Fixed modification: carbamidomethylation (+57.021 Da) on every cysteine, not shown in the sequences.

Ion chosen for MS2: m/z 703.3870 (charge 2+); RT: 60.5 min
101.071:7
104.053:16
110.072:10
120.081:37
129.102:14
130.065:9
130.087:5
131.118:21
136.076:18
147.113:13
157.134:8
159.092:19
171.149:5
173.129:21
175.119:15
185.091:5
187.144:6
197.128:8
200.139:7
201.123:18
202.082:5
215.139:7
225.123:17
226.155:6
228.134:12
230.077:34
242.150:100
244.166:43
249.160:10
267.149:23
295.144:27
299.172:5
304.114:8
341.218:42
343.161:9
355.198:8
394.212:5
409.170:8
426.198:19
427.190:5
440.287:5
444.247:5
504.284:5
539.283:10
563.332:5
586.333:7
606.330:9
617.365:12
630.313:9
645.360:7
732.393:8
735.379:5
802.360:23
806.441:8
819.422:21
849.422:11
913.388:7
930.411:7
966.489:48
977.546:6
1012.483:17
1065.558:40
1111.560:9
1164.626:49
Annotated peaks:
mz,ion
175.119,y_1 +R
617.365,y_5
732.393,y_6 +D
819.422,y_7 +S
966.489,y_8 +F
1065.558,y_9 +V
1164.626,y_10 +V
242.150,b_2 +LQ
341.218,b_3 +V
440.287,b_4 +V
225.123,b_2-NH3
173.129,int IS-CO
200.139,int QV-CO
201.123,int IS
228.134,int QV
101.071,Imm-Q
120.081,Imm-F
Peptide candidates:
1. LQVVFSDISLER - 99%
Chemical formula: C63H104N16O20 | Mass error: -1.3 ppm | Bond coverage: 7 of 11 | Precursor neutral mass: 1404.759 Da | Order not shown by the fragments: L1-Q2, I8-E11
Apparently also in the isolation window: FFVYNGDLQFR, charge 2, m/z 703.35; its peaks: b_2 295.144, b_3 394.212, y_4 563.332, y_6 735.379, y_7 849.422, y_8 1012.483, y_9 1111.560

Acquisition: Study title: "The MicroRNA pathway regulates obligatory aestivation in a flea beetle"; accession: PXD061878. In terms of species, the sample is from Psylliodes chrysocephalus. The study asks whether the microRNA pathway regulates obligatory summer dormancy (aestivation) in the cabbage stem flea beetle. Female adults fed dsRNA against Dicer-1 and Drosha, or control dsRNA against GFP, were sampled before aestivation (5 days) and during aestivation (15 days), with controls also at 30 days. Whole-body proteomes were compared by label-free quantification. Recorded for this sample: material: whole body, adult females (pool of 4). Peptides were produced with trypsin as the protease. Instrument and fragmentation method: Q Exactive, HCD.